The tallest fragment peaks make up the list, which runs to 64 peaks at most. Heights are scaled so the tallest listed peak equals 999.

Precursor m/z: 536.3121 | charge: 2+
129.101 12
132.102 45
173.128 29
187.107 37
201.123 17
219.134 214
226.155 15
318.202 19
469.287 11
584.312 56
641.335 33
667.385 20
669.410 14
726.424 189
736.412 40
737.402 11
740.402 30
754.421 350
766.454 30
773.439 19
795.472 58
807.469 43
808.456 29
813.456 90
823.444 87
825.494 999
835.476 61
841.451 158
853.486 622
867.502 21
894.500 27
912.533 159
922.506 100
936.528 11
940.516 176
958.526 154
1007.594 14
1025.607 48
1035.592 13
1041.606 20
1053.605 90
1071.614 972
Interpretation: SPRKDGLVSL (confidence 99%)
Modifications: none | Formula: C46H82N14O15 | Theoretical neutral mass: 1070.6084 Da | Precursor error: +1.2 ppm | Share of listed intensity explained: 76% | Cleavages seen: 6 of 9 | Source protein: Galactokinase (GALK1, P51570) | Protein positions: 66-75 | Organism: Homo sapiens | Residues whose order the peaks leave open: S1-K4
Assignments:
  132.10 y1+
  219.13 y2+
  318.20 y3+
  469.29 b4+
  584.31 b5+
  641.34 b6+
  754.42 b7+
  853.49 b8+
  940.52 b9+
  201.12 y2-H2O+
  736.41 b7-H2O+
  835.48 b8-H2O+
  922.51 b9-H2O+
  726.42 a7+
  825.49 a8+
  1071.61 precursor+
  667.39 internal PRKDGL

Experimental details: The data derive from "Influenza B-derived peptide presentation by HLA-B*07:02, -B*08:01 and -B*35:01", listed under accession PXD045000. organism=Homo sapiens. Conditions of this sample: strain: C1R.B*07:02; material: B-lymphoblastoid cells; genotype: transfected with HLA-B*07:02; treatment: uninfected; extract: HLA class I peptides immunopurified with W6/32 antibody; fraction: pool 7. No protease digestion was performed before the peptides were measured. Spectra from Q Exactive.